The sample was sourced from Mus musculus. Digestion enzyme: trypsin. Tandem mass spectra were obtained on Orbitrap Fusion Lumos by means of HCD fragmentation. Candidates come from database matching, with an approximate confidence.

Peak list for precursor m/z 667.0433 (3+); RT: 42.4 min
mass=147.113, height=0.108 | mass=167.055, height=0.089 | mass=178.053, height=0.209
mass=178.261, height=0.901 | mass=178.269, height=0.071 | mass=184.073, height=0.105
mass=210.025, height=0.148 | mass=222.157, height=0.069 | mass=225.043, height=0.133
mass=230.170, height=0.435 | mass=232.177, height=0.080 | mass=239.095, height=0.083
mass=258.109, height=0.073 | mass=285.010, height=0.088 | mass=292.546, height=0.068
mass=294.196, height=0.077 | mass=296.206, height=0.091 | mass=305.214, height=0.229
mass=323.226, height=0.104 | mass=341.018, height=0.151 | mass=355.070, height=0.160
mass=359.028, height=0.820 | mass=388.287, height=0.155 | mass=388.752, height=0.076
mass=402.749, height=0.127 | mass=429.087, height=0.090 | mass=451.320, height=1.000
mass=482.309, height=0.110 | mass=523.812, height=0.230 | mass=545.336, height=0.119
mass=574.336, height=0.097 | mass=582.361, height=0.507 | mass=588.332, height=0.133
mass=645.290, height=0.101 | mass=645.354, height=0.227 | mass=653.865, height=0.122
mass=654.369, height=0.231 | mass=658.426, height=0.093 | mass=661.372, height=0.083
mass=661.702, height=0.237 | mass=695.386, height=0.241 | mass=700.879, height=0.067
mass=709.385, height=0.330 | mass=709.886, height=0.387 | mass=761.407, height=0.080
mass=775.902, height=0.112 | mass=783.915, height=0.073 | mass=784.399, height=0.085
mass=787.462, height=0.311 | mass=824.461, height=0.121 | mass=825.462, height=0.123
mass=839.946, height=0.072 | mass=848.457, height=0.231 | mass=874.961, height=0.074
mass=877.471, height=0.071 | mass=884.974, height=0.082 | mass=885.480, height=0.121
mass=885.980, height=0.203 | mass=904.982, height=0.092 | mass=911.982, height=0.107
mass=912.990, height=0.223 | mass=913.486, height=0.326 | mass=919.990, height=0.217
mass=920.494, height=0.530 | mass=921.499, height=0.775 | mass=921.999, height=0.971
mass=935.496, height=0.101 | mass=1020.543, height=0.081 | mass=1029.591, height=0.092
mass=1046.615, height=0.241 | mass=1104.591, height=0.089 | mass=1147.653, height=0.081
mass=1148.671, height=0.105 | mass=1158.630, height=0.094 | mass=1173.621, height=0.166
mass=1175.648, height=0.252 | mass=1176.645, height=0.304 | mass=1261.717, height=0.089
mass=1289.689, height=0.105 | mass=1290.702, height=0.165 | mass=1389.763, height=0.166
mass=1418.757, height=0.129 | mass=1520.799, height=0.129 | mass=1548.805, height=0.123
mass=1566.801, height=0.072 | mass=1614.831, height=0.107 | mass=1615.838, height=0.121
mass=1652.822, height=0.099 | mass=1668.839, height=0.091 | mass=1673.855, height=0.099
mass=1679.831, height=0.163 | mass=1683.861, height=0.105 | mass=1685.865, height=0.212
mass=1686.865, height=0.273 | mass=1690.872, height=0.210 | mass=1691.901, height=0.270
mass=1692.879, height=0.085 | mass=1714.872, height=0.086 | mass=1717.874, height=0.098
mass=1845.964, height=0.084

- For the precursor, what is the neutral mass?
  1998.108 Da = 3 × (m/z − 1.00728).

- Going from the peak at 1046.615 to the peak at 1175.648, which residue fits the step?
  A gap of 129.033 fits glutamate (E), residue mass 129.043.

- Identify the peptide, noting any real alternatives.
  (tmtpro)-TRLELEENQMK(tmtpro) (99%)

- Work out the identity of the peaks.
  y1+ at 451.320 | y2+ at 582.361 | y4+ at 824.461 | b4++ at 402.749 | b6+ at 1046.615 | b6++ at 523.812 | b7+ at 1175.648 | b7++ at 588.332 | b8++ at 645.354 | b9++ at 709.385 | b10+ at 1548.805 | y5-H2O+ at 935.496 | b2-NH3+ at 545.336 | b3-NH3+ at 658.426 | b4-NH3+ at 787.462 | b6-NH3+ at 1029.591 | b7-NH3+ at 1158.630 | a10+ at 1520.799 | parent-NH3+++ at 661.372 | whole tag at 305.214 | b9++ iso1 at 709.886 | y4+ iso1 at 825.462 | b7+ iso1 at 1176.645

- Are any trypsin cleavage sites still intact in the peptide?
  1, namely after R2.

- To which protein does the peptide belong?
  ATP-binding cassette sub-family F member 2 (Abcf2, Q99LE6), residues 321 to 331.

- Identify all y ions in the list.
  y1, y2 and y4.